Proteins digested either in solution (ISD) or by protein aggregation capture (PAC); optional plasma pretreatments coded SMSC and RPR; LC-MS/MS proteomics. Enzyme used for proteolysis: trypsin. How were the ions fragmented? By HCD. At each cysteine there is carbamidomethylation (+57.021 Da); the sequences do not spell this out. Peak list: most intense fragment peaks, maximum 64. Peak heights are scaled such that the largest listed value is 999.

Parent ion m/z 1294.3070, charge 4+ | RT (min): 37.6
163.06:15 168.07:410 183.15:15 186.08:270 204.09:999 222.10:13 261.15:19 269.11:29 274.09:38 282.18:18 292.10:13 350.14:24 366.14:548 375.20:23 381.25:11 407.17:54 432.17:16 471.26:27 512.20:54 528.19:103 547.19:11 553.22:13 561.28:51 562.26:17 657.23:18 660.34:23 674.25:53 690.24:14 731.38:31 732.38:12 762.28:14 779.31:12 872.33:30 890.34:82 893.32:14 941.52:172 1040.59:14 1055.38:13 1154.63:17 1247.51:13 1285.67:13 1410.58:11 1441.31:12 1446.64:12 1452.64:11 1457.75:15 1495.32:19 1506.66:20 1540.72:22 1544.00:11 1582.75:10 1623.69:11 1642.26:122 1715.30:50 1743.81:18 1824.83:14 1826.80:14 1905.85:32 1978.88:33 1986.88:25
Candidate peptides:
- MHYDQSQPPYYNVTAMNVPIAVWNGGK plus an N-glycan near 2093 Da; its composition is open, taking the precursor as the M+1 isotope peak	90%
Observed mass: 5173.199 Da
Annotation: 168.07 = HexNAc-2H2O | 186.08 = HexNAc-H2O | 204.09 = HexNAc | 261.15 = y3 | 269.11 = b2 | 282.18 = internal-PIA | 366.14 = HexHexNAc | 375.20 = y4 | 381.25 = internal-VPIA | 432.17 = b3 | 471.26 = y9^2 | 512.20 = HexHexNAcFuc | 528.19 = Hex2HexNAc | 547.19 = b4 | 561.28 = y5 | 660.34 = y6 | 731.38 = y7 | 762.28 = b6 | 872.33 = b7-H2O | 890.34 = b7 | 941.52 = y9 | 1040.59 = y10 | 1154.63 = y11 | 1247.51 = b10 | 1285.67 = y12 | 1410.58 = b11 | 1457.75 = y14 | 1540.72 = Y0^2 | 1623.69 = b13 | 1642.26 = Y1^2 | 1715.30 = Y1+Fuc^2 | 1743.81 = Y2^2 | 1824.83 = Y3^2 | 1905.85 = Y4^2 | 1986.88 = Y5^2